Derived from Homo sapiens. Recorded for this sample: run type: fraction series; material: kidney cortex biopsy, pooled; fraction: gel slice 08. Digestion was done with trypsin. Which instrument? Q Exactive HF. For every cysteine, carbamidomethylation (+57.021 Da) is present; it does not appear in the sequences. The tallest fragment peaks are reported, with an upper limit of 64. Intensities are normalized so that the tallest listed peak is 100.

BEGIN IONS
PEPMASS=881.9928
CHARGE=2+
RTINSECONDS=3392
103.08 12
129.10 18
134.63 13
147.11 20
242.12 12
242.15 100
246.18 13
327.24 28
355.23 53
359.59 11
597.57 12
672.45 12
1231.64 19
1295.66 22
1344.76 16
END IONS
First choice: AGLILFGNDDKM[+15.9949]LLVK (fairly confident, 90%)
Calculated mass: 1761.9699 Da; Precursor error: +0.7 ppm; Share of listed intensity explained: 75%; Backbone bonds with an ion: 5 of 15; Protein match: Cytosolic 10-formyltetrahydrofolate dehydrogenase (ALDH1L1, O75891); Position in protein: 275-290; Precursor neutral mass: 1761.971 Da; Residues the ladder does not order: A1-L3, F6-L14
Marked peaks:
ion	m/z
b(3)	242.15
b(4)	355.23
a(4)	327.24
y(11)	1295.66
y(1)	147.11
y(1)-H2O	129.10
y(12)-CH4SO	1344.76
y(2)	246.18